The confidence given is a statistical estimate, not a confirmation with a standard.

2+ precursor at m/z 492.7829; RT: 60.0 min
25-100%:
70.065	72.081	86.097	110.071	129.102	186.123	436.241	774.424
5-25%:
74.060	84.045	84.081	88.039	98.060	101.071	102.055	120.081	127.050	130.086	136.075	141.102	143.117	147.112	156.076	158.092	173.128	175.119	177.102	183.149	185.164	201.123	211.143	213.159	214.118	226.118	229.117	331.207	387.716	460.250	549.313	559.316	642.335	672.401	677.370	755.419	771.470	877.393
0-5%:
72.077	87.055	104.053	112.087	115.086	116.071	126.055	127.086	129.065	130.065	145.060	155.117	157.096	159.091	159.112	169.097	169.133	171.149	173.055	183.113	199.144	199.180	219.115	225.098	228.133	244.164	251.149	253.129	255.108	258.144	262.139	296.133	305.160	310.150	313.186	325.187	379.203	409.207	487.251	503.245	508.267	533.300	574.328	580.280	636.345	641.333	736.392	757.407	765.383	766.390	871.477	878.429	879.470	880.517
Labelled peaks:
  86.10 imm(L/I)
  70.07 imm(P)
  774.42 y6
  72.08 imm(V)
  436.24 y7(2+)
  175.12 y1
  120.08 imm(F)
  387.72 y6(2+)
  183.15 a2
  84.05 imm(Q-NH3)
  549.31 y4
  677.37 y5
  226.12 int PQ
  101.07 imm(Q)
  211.14 b2
  158.09 y1-NH3
  228.13 int QV
  325.19 int PQV
  305.16 y2-NH3
  379.20 y6-NH3(2+)
  871.48 y7
  112.09 imm(R-NH3)
Interpretation: LPPQVQFR (98%)
Calculated monoisotopic mass: 983.5553 Da
Mass error: -4.1 ppm
Bond coverage: 5 of 7
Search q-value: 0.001
Source protein: Tyrosine-protein kinase (MEDL_53516, A0A8S3U615)
Protein positions: 222-229
Taxon: Mytilus edulis
Order taken from the database: V5-F7
Probably co-isolated: NVVLVEGVR, charge 2, m/z 492.80; its peaks: b2 214.12, b3 313.19, y3 331.21, y4 460.25, y5 559.32, y6 672.40, y7 771.47

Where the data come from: The sample is from Mytilus edulis. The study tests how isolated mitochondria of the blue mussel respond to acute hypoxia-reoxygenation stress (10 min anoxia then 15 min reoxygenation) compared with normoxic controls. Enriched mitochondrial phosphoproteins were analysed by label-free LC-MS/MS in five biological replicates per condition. Cleaved with trypsin. The mass spectrometer was Q Exactive.